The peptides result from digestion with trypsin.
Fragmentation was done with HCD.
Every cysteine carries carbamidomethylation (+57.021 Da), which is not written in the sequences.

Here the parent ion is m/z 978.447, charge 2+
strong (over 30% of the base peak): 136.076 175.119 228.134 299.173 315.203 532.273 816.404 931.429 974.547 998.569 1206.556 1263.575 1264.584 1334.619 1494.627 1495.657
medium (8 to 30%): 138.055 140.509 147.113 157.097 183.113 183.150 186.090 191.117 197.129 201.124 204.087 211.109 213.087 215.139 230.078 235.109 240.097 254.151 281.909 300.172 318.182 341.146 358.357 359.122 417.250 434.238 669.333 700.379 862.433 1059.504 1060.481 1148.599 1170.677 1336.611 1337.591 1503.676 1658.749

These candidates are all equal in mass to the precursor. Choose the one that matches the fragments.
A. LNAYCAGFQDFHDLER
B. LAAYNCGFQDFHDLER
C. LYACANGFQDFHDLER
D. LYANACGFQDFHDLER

A.

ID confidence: 0.90
Matched peaks: [(136.076, "Imm-Y"), (175.119, "y1"), (186.090, "int NA"), (211.109, "b2-17"), (228.134, "b2"), (235.109, "int AY"), (299.173, "b3"), (417.250, "y3"), (532.273, "y4"), (669.333, "y5"), (816.404, "y6"), (931.429, "y7"), (1059.504, "y8"), (1206.556, "y9"), (1263.575, "y10"), (1264.584, "y10 iso1"), (1334.619, "y11"), (1494.627, "y12")]